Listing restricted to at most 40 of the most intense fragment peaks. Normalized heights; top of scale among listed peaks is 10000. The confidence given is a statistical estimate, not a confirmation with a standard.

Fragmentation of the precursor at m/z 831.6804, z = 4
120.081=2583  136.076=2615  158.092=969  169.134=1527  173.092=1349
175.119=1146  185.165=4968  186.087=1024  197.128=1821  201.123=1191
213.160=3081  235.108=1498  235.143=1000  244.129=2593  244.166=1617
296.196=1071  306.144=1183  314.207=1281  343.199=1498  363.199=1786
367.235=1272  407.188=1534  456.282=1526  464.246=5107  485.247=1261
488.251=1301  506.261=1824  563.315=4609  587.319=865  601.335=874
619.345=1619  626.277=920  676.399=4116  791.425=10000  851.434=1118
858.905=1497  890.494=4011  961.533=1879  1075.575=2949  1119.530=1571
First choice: VITAAYVPVINYHTM[Oxidation]FPDSINAVDLVTSTR
Confidence in the match: very likely
Alternatives: none close
Calculated mass: 3322.6908 Da; Error: +0.5 ppm; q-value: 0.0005; Protein match: Caper, isoform A (Caper, Q9VM49); Location: 560-589
Matched peaks:
immonium F 120.081
immonium Y 136.076
y1-NH3+ 158.092
int VP-CO 169.134
int TA 173.092
y1+ 175.119
a2+ 185.165
int NA 186.087
int VP 197.128
int SI 201.123
b2+ 213.160
int AY 235.108
int TAA 244.129
b3-H2O+ 296.196
int AAY 306.144
b3+ 314.207
y3+ 363.199
b4-H2O+ 367.235
b5+ 456.282
y4+ 464.246
y5+ 563.315
int PVINY 587.319
b6-H2O+ 601.335
b6+ 619.345
y6+ 676.399
y7+ 791.425
y8+ 890.494
y9+ 961.533
y10+ 1075.575

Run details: Taxonomy: Drosophila melanogaster. enzyme=trypsin. Acquisition details: instrument Q Exactive, fragmentation HCD.